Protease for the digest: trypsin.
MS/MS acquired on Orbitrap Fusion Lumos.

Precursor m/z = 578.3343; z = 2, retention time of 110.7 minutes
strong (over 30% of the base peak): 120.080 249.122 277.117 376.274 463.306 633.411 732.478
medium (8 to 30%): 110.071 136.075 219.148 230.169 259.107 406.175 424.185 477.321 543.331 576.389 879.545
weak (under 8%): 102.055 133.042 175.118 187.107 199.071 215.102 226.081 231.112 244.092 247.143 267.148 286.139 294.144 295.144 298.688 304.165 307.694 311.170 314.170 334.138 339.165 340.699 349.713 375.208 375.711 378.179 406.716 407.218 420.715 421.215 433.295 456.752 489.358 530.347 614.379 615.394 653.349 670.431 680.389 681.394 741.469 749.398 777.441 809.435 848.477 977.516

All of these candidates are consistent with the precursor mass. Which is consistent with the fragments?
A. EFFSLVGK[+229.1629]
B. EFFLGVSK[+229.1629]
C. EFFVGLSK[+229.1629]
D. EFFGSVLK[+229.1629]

Candidate C, EFFVGLSK[+229.1629]. Matched b and y ions per candidate: 6 for A, 6 for B, 8 for C and 6 for D.

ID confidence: firm
Assignments: 102.055 -> a1, 120.080 -> imm(F), 219.148 -> FV-CO internal, 230.169 -> whole tag, 247.143 -> FV internal, 249.122 -> a2, 259.107 -> b2-H2O, 267.148 -> FF-CO internal, 277.117 -> b2, 295.144 -> FF internal, 304.165 -> FVG internal, 376.274 -> y1, 406.175 -> b3-H2O, 424.185 -> b3, 463.306 -> y2, 576.389 -> y3, 615.394 -> y4-H2O, 633.411 -> y4, 732.478 -> y5, 879.545 -> y6